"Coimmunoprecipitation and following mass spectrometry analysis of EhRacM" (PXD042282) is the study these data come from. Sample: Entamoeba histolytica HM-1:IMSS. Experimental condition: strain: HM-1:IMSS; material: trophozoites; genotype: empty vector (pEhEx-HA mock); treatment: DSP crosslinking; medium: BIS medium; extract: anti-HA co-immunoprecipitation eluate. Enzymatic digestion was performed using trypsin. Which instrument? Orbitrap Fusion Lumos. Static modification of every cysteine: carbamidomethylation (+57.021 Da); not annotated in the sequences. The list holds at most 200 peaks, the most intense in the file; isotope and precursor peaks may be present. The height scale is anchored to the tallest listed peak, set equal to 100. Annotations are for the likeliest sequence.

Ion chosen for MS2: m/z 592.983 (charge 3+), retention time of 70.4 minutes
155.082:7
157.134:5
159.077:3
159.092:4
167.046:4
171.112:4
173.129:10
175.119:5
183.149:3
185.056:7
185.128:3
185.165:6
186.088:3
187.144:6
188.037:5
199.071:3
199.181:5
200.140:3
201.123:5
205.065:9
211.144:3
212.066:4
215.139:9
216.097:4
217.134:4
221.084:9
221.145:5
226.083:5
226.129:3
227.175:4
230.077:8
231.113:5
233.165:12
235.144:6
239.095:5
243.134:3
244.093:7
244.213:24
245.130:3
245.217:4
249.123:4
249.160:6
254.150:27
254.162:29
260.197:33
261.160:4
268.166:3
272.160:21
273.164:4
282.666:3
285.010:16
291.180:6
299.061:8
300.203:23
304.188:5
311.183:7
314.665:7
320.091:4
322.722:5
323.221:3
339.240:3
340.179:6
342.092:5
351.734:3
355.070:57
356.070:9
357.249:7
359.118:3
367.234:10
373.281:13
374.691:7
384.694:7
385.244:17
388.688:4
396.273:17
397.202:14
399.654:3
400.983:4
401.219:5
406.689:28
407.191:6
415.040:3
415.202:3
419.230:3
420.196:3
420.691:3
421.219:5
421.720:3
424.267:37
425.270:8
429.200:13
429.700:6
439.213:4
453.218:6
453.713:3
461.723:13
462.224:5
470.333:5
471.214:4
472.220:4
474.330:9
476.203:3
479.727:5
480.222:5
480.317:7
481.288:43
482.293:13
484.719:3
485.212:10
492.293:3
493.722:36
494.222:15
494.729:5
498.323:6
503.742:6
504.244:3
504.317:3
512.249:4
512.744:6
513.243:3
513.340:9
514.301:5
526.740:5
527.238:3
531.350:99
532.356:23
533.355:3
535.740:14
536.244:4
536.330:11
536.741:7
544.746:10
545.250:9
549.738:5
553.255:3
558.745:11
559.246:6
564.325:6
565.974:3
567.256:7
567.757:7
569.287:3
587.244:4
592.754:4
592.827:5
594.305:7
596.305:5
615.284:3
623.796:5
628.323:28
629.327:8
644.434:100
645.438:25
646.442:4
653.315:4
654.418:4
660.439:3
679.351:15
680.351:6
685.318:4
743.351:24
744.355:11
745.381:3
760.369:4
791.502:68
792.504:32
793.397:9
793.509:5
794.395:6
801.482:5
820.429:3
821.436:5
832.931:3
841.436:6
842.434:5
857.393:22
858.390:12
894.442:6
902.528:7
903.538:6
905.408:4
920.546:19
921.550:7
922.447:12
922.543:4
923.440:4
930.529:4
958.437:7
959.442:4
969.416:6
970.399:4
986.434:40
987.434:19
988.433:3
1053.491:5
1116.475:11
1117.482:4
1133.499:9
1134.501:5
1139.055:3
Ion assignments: 155.08 -> internal PG, 159.08 -> internal GT, 171.11 -> internal GI, 187.14 -> y3²⁺, 199.18 -> internal LL-CO, 205.07 -> internal GM(ox), 215.14 -> internal TL, 216.10 -> internal NE-CO, 226.08 -> internal NE-H2O, 227.18 -> internal LL, 230.08 -> internal DN, 233.17 -> internal FL-CO, 244.09 -> internal NE, 254.15 -> internal LGT-H2O, 254.16 -> b2, 260.20 -> y2, 261.16 -> internal FL, 268.17 -> internal PGI, 272.16 -> internal LGT, 273.16 -> internal LGT M+1, 311.18 -> b3, 314.67 -> b6²⁺, 320.09 -> internal GM(ox)D, 322.72 -> y6²⁺, 323.22 -> y6²⁺ M+1, 359.12 -> internal DNE, 373.28 -> y3, 385.24 -> internal LGTL, 396.27 -> a4, 419.23 -> internal FLGT, 420.20 -> b8-H2O²⁺, 420.69 -> b8-NH3²⁺, 424.27 -> b4, 425.27 -> b4 M+1, 429.20 -> b8²⁺, 429.70 -> b8²⁺ M+1, 472.22 -> internal PGIGM(ox), 474.33 -> y4, 481.29 -> b5, 482.29 -> b5 M+1, 484.72 -> b9-H2O²⁺, 485.21 -> b9-NH3²⁺, 493.72 -> b9²⁺, 494.22 -> b9²⁺ M+1, 504.24 -> internal NEFL, 513.34 -> y5-H2O, 531.35 -> y5, 532.36 -> y5 M+1, 533.36 -> y5 M+2, 558.75 -> b10-NH3²⁺, 559.25 -> b10-NH3²⁺ M+1, 564.33 -> b6-CH4SO, 567.26 -> b10²⁺, 567.76 -> b10²⁺ M+1, 615.28 -> b11-NH3²⁺, 623.80 -> b11²⁺, 628.32 -> b6, 629.33 -> b6 M+1, 644.43 -> y6, 645.44 -> y6 M+1, 646.44 -> y6 M+2, 679.35 -> b7-CH4SO, 680.35 -> b7-CH4SO M+1, 743.35 -> b7, 744.36 -> b7 M+1, 791.50 -> y7, 792.50 -> y7 M+1, 793.40 -> b8-CH4SO, 793.51 -> y7 M+2, 794.40 -> b8-CH4SO M+1, 857.39 -> b8, 858.39 -> b8 M+1, 902.53 -> y8-H2O, 903.54 -> y8-H2O M+1, 920.55 -> y8, 921.55 -> y8 M+1, 958.44 -> a9, 959.44 -> a9 M+1, 969.42 -> b9-NH3, 986.43 -> b9, 987.43 -> b9 M+1, 988.43 -> b9 M+2, 1116.48 -> b10-NH3, 1117.48 -> b10-NH3 M+1, 1133.50 -> b10, 1134.50 -> b10 M+1
Proposed peptide: RPGIGM(ox)DNEFLGTLLK
How sure: 0.99
Next best: none in contention
Molecular formula: C78H129N21O24S
Monoisotopic mass: 1775.9240 Da
Matched intensity: 63%
Bonds covered: 13 of 15
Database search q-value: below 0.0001
Protein: Eukaryotic translation initiation factor 3 subunit C N-terminal domain-containing protein (EHI_140610, C4M3N3)
Protein positions: 233-248
Organism: Entamoeba histolytica
Observed mass: 1775.927 Da